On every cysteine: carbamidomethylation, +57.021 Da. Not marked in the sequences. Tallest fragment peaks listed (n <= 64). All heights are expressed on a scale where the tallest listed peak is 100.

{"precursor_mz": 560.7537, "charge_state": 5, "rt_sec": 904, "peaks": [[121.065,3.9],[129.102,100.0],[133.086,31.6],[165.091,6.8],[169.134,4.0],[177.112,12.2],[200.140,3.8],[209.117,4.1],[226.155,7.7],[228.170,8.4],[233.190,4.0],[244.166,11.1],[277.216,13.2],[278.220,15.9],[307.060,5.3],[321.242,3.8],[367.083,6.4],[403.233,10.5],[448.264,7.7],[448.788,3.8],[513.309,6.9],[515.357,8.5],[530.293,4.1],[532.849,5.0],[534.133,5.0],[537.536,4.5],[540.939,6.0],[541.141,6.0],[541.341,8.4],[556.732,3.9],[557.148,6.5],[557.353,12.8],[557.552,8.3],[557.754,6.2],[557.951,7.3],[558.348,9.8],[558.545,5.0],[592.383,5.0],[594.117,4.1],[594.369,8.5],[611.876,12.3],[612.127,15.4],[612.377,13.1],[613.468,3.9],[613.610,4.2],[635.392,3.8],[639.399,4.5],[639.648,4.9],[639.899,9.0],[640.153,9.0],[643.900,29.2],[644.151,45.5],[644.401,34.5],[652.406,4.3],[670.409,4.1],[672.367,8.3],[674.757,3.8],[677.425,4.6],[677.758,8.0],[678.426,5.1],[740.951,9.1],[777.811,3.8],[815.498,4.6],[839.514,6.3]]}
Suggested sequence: VKKAGGTKPKKPVGAAKKPKKAAGGATPK
Estimated probability: 90%
Also possible: -
Calculated mass: 2798.7334 Da; Precursor mass error: -0.5 ppm; Backbone bonds with an ion: 10 of 28; Protein match: Histone H1.2 (H1-2, P16403); Protein positions: 120-148; Measured neutral mass: 2798.732 Da; Order taken from the database: A4-G6, T7-K8, P9-V13, G14-K18, P19-K21, G24-T27, P28-K29
Annotated peaks: 244.166 is y2, 530.293 is y6, 672.367 is y8, 513.309 is y11(2+), 740.951 is y16(2+), 677.425 is y21(3+), 815.498 is y26(3+), 540.939 is y28(5+), 228.170 is b2, 541.341 is b6, 592.383 is b18(3+), 129.102 is y1-18, 226.155 is y2-18, 557.148 is precursor-18(5+), 557.353 is precursor-17(5+), 541.141 is y28(5+) M+1, 557.552 is precursor-17(5+) M+1, 557.754 is precursor-17(5+) M+2, 557.951 is precursor-17(5+) M+3, 677.758 is y21(3+) M+1

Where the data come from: Sample source (organism): Homo sapiens. Recorded for this sample: strain: K562; material: nuclear fraction; extract: total protein; method: nanoLC-MS/MS Q Exactive Plus, data-dependent; fraction: unfractionated. The protein sample was treated with trypsin for digestion. Method used for fragmentation: HCD.